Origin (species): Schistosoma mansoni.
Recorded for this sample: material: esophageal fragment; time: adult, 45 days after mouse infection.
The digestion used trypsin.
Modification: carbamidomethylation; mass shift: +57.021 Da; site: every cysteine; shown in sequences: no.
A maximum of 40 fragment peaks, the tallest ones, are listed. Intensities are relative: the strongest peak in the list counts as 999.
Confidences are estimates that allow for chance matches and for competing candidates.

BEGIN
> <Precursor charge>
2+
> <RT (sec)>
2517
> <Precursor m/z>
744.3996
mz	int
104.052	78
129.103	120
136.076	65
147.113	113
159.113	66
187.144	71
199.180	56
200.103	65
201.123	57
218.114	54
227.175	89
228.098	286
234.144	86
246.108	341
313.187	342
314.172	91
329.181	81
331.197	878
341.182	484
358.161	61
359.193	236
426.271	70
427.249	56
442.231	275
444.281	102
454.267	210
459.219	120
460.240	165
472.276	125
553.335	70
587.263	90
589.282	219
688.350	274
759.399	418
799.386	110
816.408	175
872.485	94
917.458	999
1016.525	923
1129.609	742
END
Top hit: SGTILVTQVEEPSK, confident, 99%
PTMs: none; Theoretical neutral mass: 1486.7879 Da; Mass error: -2.2 ppm; Cleavages seen: 11 of 13; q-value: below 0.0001
Fragment ions: 129.103 = y1-18, 147.113 = y1, 199.180 = internal IL-28, 201.123 = internal VT, 218.114 = a3, 227.175 = internal IL, 228.098 = b3-18, 234.144 = y2, 246.108 = b3, 313.187 = y3-18, 314.172 = y3-17, 329.181 = internal VTQ, 331.197 = y3, 341.182 = b4-18, 358.161 = internal VEE, 359.193 = b4, 442.231 = y4-18, 444.281 = a5, 454.267 = b5-18, 460.240 = y4, 472.276 = b5, 553.335 = b6-18, 589.282 = y5, 688.350 = y6, 799.386 = y7-17, 816.408 = y7, 917.458 = y8, 1016.525 = y9, 1129.609 = y10